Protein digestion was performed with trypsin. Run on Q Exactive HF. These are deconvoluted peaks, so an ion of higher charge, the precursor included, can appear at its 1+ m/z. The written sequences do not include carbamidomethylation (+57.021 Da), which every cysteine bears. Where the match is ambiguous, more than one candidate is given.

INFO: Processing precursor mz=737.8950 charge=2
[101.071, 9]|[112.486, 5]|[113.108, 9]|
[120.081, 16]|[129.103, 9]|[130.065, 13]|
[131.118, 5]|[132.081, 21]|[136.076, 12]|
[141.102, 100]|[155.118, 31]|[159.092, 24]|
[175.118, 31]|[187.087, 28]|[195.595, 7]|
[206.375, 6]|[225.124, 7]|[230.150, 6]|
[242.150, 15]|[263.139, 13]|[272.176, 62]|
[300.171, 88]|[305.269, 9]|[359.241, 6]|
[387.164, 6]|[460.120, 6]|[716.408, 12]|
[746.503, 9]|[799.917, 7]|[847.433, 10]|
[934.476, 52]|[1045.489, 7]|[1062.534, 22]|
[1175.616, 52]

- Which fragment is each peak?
  175.118 y1, 359.241 y3, 716.408 y6, 934.476 y8, 1062.534 y9, 1175.616 y10, 300.171 b2, 272.176 a2, 242.150 int LQ, 101.071 Imm-Q, 159.092 Imm-W

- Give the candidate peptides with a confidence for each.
  1) LWLQSMTQQAIR - 99%